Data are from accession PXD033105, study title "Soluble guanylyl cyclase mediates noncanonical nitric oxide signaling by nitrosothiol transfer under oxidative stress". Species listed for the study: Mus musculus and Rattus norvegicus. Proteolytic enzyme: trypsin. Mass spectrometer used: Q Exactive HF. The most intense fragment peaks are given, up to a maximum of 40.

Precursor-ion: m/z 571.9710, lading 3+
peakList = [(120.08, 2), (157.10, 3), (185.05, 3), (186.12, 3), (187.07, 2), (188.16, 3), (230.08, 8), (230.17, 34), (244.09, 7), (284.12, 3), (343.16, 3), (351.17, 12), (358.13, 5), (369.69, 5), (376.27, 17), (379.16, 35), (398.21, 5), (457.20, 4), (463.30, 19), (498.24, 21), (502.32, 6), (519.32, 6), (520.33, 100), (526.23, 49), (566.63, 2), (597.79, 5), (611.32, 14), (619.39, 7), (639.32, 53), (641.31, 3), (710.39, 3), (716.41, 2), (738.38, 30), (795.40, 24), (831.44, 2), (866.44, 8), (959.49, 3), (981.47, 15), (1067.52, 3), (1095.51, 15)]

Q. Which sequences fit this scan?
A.
* (+229.16)-C(+45.99)FIVGADNVGSK(+229.16) - 99%

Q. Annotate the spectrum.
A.
- 376.27: y1+
- 463.30: y2+
- 520.33: y3+
- 619.39: y4+
- 379.16: b1+
- 526.23: b2+
- 639.32: b3+
- 738.38: b4+
- 795.40: b5+
- 866.44: b6+
- 981.47: b7+
- 1095.51: b8+
- 502.32: y3-H2O+
- 716.41: y5-NH3+
- 831.44: y6-NH3+
- 959.49: y8-NH3+
- 351.17: a1+
- 498.24: a2+
- 611.32: a3+
- 710.39: a4+
- 1067.52: a8+
- 157.10: VG internal
- 187.07: AD internal
- 230.08: DN internal
- 244.09: GAD internal
- 343.16: VGAD internal
- 358.13: GADN internal
- 120.08: immonium F
- 230.17: intact tag

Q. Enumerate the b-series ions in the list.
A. b1, b2, b3, b4, b5, b6, b7 and b8.

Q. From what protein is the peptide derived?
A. Large ribosomal subunit protein uL10 (Rplp0, P14869, Mus musculus), residues 27 to 38 (not unique: other genes encoding it, 1).

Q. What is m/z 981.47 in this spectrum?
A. m/z 981.47 represents b7+, namely the first 7 residues (CFIVGAD), charge 1+.